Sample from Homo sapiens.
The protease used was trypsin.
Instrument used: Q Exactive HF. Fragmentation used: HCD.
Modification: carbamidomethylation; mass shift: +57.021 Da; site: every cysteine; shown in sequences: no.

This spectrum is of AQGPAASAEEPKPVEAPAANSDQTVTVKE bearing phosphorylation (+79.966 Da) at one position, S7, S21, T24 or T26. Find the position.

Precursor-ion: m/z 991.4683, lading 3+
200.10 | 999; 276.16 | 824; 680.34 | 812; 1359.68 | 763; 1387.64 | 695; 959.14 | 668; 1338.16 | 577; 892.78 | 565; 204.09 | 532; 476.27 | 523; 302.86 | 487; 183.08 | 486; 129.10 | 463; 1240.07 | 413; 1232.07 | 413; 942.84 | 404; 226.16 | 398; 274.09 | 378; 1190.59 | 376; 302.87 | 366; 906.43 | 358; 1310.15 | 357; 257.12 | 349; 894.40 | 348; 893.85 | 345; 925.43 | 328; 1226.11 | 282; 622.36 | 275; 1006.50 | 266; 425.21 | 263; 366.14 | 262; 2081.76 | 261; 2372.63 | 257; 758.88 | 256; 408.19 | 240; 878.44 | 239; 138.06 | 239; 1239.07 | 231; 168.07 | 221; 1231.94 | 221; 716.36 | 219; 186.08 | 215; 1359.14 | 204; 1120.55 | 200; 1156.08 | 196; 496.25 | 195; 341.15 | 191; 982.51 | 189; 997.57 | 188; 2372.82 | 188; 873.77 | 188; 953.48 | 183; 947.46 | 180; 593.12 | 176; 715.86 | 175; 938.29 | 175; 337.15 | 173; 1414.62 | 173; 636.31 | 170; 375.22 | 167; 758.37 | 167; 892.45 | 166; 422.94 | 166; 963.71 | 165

The site turns out to be S7: AQGPAAS[Phospho]AEEPKPVEAPAANSDQTVTVKE. The evidence from y13++ at 680.34, y9 at 1006.50 and y13 at 1359.68 fits S7 and not S21. Placement on S7 fits y13++ at 680.34, y9 at 1006.50 and y13 at 1359.68; placement on T24 does not. Compatible with y4 at 476.27, y13++ at 680.34 and y13 at 1359.68: S7. Not compatible: T26.

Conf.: confident, 99%
Peak identities: 276.16 = y2 +KE | 375.22 = y3 +V | 476.27 = y4 +T | 1006.50 = y9 | 1120.55 = y10 +N | 1359.68 = y13 +PAA | 680.34 = y13++ | 715.86 = y14++ +A | 878.44 = y17++ +PVE | 1239.07 = y23++ | 200.10 = b2 +AQ | 257.12 = b3 +G | 425.21 = b5 +PA | 496.25 = b6 +A | 982.51 = y19-NH3++ | 1338.16 = y27-H3PO4++ | 183.08 = b2-NH3 | 337.15 = b4-NH3 | 408.19 = b5-NH3 | 636.31 = b8-H3PO4 | 894.40 = b10-H3PO4 | 758.37 = b16-H3PO4++ | 1240.07 = b25-H2O++ | 226.16 = int(PK) | 622.36 = int(PKPVEA) | 716.36 = y14++ M+1 | 758.88 = b16-H3PO4++ M+1